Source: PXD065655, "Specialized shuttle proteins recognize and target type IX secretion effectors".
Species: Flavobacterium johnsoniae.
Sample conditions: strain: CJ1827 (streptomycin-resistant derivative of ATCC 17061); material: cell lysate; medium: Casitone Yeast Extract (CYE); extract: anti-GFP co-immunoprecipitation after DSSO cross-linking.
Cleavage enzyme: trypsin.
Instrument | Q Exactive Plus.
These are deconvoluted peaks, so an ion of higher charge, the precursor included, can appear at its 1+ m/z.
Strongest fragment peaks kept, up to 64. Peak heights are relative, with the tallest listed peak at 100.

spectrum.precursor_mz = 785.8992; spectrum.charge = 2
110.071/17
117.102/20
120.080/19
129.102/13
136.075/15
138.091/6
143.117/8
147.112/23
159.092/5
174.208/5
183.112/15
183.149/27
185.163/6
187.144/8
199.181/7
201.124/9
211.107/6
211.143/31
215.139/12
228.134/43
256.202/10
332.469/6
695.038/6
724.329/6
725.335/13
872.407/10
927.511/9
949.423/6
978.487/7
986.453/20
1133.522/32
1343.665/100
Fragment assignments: 147.112 (y1); 725.335 (y7); 872.407 (y8); 986.453 (y9); 1133.522 (y10); 1343.665 (y12); 228.134 (b2); 129.102 (y1-H2O); 211.107 (b2-NH3); 183.149 (PL-CO internal); 211.143 (PL internal); 120.080 (imm F)
Assignment: VQPLFNFSGTFADK
Assignment confidence: 90%
Other contenders: none
Modified residues: none
Precursor error: +0.7 ppm
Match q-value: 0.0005
Observed mass: 1569.784 Da